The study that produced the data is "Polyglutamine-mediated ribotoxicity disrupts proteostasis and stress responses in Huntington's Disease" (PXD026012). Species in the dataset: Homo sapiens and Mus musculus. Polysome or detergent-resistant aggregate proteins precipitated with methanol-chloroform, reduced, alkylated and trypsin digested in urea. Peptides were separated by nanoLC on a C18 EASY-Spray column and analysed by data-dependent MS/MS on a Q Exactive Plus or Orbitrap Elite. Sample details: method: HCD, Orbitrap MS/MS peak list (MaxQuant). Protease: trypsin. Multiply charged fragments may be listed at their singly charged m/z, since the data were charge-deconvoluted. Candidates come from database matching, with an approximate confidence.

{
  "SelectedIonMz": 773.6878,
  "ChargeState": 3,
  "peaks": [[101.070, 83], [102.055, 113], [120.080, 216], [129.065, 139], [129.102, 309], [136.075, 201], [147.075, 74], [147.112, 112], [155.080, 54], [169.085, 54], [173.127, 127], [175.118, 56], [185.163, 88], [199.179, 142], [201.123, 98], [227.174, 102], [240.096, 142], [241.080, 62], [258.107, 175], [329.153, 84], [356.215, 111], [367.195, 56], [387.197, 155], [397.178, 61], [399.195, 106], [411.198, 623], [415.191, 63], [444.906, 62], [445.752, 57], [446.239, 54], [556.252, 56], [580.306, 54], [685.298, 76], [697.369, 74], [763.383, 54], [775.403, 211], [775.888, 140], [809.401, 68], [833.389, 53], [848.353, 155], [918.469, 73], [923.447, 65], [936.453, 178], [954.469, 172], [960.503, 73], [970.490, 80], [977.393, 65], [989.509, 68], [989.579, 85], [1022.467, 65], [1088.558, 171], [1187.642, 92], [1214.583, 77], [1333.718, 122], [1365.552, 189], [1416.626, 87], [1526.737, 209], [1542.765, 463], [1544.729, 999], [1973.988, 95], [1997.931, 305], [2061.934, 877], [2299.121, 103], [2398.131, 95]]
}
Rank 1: EQPPRFAQPGSFEYEYAM[+15.9949]R (highly likely)
Mods: oxidation on M18
Calculated monoisotopic mass: 2318.0426 Da
Mass error: -0.5 ppm
Intensity explained: 35%
Cleavages seen: 7 of 18
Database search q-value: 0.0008
Observed mass: 2318.042 Da
Order taken from the database: E1-Q2, P3-Q8, P9-F12, Y16-M18
Identified fragments:
y1	175.118
y4	556.252
y5	685.298
y6	848.353
y7	977.393
y11	1365.552
y17	2061.934
b2	258.107
b8	954.469
y17-CH4SO	1997.931
y17-H2O++	1022.467
b2-H2O	240.096
b2-NH3	241.080
b7-NH3	809.401
b8-H2O	936.453
a1	102.055
int. PPRFAQ	697.369
Imm-Q	101.070
Imm-F	120.080
Imm-Y	136.075